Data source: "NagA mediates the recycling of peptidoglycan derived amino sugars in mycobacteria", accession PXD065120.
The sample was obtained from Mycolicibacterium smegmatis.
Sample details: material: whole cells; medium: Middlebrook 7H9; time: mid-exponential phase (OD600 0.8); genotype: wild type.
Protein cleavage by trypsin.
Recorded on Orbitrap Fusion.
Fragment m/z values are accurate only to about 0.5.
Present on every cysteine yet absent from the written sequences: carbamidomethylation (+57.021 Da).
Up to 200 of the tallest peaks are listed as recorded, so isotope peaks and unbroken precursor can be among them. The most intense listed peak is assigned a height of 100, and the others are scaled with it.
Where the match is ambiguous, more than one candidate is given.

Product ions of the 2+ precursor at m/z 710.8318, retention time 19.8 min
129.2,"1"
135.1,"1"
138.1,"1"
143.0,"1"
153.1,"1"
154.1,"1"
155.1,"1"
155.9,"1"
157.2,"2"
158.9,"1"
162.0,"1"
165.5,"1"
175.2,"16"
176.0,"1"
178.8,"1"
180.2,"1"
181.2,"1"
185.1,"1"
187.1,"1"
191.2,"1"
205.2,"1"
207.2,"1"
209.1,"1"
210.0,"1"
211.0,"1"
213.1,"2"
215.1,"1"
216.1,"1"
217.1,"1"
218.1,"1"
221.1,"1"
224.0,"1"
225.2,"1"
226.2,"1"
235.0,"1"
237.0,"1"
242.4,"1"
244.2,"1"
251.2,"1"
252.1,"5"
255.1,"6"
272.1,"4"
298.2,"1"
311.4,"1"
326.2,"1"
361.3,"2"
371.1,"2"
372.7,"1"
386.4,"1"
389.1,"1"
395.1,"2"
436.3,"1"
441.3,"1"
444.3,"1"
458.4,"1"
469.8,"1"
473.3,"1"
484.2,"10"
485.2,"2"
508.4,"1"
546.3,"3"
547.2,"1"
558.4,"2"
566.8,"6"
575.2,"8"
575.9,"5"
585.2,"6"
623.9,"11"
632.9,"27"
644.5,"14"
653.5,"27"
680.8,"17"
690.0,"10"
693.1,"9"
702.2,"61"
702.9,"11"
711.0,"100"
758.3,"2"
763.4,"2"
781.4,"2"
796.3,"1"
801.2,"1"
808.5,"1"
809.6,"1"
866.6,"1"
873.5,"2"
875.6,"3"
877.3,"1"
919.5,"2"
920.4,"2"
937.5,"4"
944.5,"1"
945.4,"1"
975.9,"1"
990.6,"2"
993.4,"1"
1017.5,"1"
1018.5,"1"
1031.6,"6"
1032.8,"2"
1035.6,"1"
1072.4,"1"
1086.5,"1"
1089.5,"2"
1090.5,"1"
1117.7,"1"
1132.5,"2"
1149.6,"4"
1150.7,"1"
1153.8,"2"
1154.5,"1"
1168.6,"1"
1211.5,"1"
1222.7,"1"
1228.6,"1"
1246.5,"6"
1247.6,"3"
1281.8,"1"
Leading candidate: DRPDEAGYRGER (99%)
Mods: none
Formula: C57H89N21O22
Intensity explained: 41%
Cleavages seen: 5 of 11
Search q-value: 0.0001
Protein: Methionine synthase (metH, A0QZX6)
Precursor neutral mass: 1419.649 Da
Order taken from the database: P3-D4, E5-R9, G10-E11
Annotated peaks:
y1-H2O 157.2
y1 175.2
b2-NH3 255.1
b2 272.1
y3 361.3
b4 484.2
b4+i 485.2
y10²⁺ 575.2
a5 585.2
b11²⁺ 623.9
y11-H2O²⁺ 644.5
y11²⁺ 653.5
precursor-H2O²⁺ 702.2
y8-H2O 919.5
y8 937.5
y9-NH3 1035.6
a10 1089.5
y10-NH3 1132.5
y10 1149.6
y10+i 1150.7
b11 1246.5
b11+i 1247.6